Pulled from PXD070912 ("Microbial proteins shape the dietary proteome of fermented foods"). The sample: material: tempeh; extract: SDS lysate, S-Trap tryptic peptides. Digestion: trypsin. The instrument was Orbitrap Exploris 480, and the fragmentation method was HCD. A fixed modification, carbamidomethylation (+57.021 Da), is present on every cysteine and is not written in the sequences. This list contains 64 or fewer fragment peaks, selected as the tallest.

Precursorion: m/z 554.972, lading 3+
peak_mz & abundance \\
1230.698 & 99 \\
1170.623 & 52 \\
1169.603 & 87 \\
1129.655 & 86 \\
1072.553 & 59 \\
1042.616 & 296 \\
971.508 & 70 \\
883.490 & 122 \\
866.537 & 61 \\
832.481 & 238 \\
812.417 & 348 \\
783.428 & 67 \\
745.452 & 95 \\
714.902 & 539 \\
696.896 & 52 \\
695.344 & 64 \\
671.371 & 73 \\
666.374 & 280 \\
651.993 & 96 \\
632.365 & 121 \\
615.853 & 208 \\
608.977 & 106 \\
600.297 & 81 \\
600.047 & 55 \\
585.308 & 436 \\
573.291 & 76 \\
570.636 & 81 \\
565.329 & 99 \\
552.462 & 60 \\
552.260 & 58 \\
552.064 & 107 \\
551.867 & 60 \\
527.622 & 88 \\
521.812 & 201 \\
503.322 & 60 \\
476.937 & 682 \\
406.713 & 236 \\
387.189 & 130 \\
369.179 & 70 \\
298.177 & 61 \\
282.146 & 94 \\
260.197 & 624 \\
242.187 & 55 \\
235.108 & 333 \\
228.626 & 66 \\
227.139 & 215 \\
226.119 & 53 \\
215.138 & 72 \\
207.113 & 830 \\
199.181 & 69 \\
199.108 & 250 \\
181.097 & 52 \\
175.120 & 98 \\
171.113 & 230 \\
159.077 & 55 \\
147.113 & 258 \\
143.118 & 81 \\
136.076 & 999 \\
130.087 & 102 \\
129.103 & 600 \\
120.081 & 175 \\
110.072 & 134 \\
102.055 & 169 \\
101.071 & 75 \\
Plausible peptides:
1) YAPTTSPLSIEKDIK (99%)
Matched intensity: 67%
Observed mass: 1661.894 Da
Residues whose order the peaks leave open: Y1-A2, P7-L8, K12-D13
Assigned peaks: 147.113 is y1 | 260.197 is y2 | 503.322 is y4 | 632.365 is y5 | 745.452 is y6 | 832.481 is y7 | 1042.616 is y9 | 521.812 is y9(2+) | 1129.655 is y10 | 565.329 is y10(2+) | 1230.698 is y11 | 615.853 is y11(2+) | 666.374 is y12(2+) | 714.902 is y13(2+) | 476.937 is y13(3+) | 235.108 is b2 | 129.103 is y1-H2O | 130.087 is y1-NH3 | 242.187 is y2-H2O | 207.113 is a2 | 171.113 is internal PT-CO | 181.097 is internal PT-H2O | 199.108 is internal PT | 298.177 is internal SPL | 387.189 is internal PTTS | 102.055 is immonium E | 136.076 is immonium Y